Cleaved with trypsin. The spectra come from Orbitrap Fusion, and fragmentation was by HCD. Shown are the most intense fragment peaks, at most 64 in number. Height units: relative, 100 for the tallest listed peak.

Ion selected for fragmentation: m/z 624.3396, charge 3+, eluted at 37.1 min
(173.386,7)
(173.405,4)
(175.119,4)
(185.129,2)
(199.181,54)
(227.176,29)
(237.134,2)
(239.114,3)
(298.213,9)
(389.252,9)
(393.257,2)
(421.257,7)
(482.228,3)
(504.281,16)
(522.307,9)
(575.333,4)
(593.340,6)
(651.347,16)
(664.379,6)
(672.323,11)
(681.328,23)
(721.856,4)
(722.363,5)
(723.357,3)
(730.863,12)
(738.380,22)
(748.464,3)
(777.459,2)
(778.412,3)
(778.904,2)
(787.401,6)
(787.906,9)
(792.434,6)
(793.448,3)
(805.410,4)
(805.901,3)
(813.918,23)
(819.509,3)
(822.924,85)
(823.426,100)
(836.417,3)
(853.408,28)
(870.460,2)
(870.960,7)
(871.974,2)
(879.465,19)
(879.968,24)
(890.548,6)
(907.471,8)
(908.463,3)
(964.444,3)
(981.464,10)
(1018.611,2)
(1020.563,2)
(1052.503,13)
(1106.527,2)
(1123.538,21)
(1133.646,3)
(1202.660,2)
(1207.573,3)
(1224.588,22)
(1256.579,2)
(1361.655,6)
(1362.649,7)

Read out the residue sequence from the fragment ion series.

The precursor at m/z 624.3396 with charge 3+ has a neutral mass of 1869.997 Da.

y ladder as read from the C-terminus, with water plus a proton (19.018) as the base:
y1 175.119: +156.101 = R
y3 389.252: +214.133 = tentatively L/I + T, order unknown
y4 504.281: +115.029 = D
y5 651.347: +147.066 = F
y6 738.380: +87.033 = S
y7 853.408: +115.028 = D
y8 981.464: +128.056 = Q
y9 1052.503: +71.039 = A
y10 1123.538: +71.035 = A
y11 1224.588: +101.050 = T
y12 1361.655: +137.067 = H
Delta mass, final y ion to intact peptide (MH+): 509.35 = an open gap

b ions, from the N-terminus, starting at a proton (1.007):
b2 227.176: +226.169 = possibly L/I + L/I
b3 298.213: +71.037 = A
b? 819.509: +521.296 = an open gap
b? 890.548: +71.039 = A
b? 1018.611: +128.063 = Q

b 298.213 plus y 1361.655 differs from the neutral mass plus two protons by 212.14 = tentatively L/I + V, order unknown

These steps get as far as <gap 226.169>A<gap 212.14>HTAAQDSFD<gap 214.133>R, leaving the gaps open.

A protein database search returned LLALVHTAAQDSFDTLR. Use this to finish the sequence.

226.169 Da is LL, whose residues add up to 226.168.
212.14 Da is LV, whose residues add up to 212.152.
214.133 Da is TL, whose residues add up to 214.132.
Whole peptide: calculated 1869.995 Da, measured 1869.997.

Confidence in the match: 0.99
Fragment matches:
mz,ion
175.119,y1
185.129,internal-LA
199.181,a2
227.176,b2
237.134,internal-VH
239.114,internal-HT
298.213,b3
389.252,y3
421.257,internal-ALVH
482.228,y8-H2O^2+
504.281,y4
651.347,y5
672.323,y12-H2O^2+
681.328,y12^2+
721.856,y13-H2O^2+
722.363,y13-H2O^2+ iso1
730.863,y13^2+
738.380,y6
787.401,y14^2+
787.906,y14^2+ iso1
813.918,y15-H2O^2+
819.509,b8
822.924,y15^2+
823.426,y15^2+ iso1
853.408,y7
870.460,y16-H2O^2+
870.960,y16-NH3^2+
879.465,y16^2+
879.968,y16^2+ iso1
890.548,b9
964.444,y8-NH3
981.464,y8
1018.611,b10
1052.503,y9
1123.538,y10
1202.660,b12-H2O
1207.573,y11-NH3
1224.588,y11
1361.655,y12
1362.649,y12 iso1